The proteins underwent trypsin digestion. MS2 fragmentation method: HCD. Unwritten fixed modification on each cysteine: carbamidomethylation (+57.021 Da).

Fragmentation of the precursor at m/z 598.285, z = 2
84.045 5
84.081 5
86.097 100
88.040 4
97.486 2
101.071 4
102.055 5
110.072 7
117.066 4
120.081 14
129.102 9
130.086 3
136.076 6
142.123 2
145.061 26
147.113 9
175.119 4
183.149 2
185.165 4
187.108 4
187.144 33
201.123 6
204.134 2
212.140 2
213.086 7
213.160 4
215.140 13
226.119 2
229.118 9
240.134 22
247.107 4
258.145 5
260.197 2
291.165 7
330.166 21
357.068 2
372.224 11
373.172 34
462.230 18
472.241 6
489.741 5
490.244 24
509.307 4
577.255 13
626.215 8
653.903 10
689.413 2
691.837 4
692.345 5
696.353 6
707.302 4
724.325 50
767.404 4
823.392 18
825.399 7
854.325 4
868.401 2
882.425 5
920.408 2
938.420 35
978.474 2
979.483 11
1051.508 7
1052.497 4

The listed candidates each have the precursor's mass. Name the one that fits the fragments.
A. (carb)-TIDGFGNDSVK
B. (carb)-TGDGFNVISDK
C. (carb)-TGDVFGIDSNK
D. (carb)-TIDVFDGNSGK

D, peptide (carb)-TIDVFDGNSGK. Matches among the b and y ions: 8 for A, 3 for B, 3 for C and 13 for D.

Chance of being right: 0.99
Labelled peaks: 147.113 -> y(1), 204.134 -> y(2), 291.165 -> y(3), 462.230 -> y(5), 577.255 -> y(6), 724.325 -> y(7), 823.392 -> y(8), 938.420 -> y(9), 1051.508 -> y(10), 145.061 -> b(1), 258.145 -> b(2), 373.172 -> b(3), 472.241 -> b(4), 129.102 -> y(1)-H2O, 130.086 -> y(1)-NH3, 187.108 -> y(2)-NH3, 707.302 -> y(7)-NH3, 920.408 -> y(9)-H2O, 240.134 -> b(2)-H2O, 117.066 -> a(1), 201.123 -> internal ID-CO, 229.118 -> internal ID, 84.081 -> imm K-NH3, 86.097 -> imm L/I, 88.040 -> imm D, 120.081 -> imm F